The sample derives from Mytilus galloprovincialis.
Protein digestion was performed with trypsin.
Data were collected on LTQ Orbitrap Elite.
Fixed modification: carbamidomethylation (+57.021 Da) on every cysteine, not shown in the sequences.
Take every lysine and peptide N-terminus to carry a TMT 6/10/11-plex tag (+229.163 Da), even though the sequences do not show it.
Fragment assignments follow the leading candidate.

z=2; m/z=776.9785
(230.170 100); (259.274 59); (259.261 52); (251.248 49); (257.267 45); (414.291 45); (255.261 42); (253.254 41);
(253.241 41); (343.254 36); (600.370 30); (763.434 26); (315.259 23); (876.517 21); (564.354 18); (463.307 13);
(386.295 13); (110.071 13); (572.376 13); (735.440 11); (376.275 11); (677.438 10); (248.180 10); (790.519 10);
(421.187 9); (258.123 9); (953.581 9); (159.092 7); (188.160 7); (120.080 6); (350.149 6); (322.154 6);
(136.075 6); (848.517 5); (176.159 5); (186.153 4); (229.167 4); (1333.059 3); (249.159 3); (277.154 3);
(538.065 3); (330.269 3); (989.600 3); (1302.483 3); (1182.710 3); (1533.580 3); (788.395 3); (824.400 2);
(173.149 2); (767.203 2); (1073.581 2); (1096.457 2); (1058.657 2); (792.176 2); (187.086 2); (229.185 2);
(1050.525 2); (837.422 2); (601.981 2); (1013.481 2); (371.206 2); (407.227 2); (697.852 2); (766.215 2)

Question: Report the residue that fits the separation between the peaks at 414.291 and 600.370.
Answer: It works out to 186.079, which fits tryptophan (W) (residue mass 186.079).

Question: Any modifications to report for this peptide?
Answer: No, nothing to report.

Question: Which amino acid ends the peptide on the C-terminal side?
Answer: K (lysine).

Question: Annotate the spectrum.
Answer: 376.275 -> y(1), 463.307 -> y(2), 564.354 -> y(3), 677.438 -> y(4), 790.519 -> y(5), 953.581 -> y(6), 343.254 -> b(1), 414.291 -> b(2), 600.370 -> b(3), 763.434 -> b(4), 876.517 -> b(5), 989.600 -> b(6), 315.259 -> a(1), 386.295 -> a(2), 572.376 -> a(3), 735.440 -> a(4), 848.517 -> a(5), 421.187 -> int(AWY), 136.075 -> imm(Y), 159.092 -> imm(W), 230.170 -> tag ion

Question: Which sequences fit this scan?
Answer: LAWYLITSK - 0.99

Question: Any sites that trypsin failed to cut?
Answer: Missed cleavages: none.

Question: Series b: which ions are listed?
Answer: b1, b2, b3, b4, b5 and b6.

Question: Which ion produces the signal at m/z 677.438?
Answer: The ion at m/z 677.438 is y(4), corresponding to the last 4 residues (ITSK), charge 1+.